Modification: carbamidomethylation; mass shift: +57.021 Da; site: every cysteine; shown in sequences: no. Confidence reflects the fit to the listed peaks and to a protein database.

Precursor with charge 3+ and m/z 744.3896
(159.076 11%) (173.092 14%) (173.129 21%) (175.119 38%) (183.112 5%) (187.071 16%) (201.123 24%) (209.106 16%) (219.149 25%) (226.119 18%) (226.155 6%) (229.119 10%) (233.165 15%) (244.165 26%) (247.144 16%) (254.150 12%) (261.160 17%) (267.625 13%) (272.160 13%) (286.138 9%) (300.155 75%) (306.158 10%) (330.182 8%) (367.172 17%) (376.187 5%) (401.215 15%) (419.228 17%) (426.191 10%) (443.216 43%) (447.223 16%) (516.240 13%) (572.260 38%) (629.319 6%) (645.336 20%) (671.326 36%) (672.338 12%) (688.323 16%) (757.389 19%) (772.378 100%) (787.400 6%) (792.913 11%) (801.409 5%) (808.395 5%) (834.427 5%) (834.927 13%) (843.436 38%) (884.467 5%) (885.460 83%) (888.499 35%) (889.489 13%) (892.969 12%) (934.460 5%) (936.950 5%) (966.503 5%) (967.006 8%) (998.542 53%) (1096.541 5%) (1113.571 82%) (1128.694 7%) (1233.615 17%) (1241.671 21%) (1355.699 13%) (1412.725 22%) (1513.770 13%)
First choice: not identified
Neutral mass: 2230.147 Da

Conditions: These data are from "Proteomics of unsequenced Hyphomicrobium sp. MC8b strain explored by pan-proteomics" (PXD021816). The biological source of the sample is Hyphomicrobium sp. MC8b. The sample: strain: MC8b; material: cells; medium: mineral minimal medium; time: exponential phase; genome: PRJEB40967. Proteins were cut into peptides with trypsin. Mass spectrometer used: Q Exactive HF.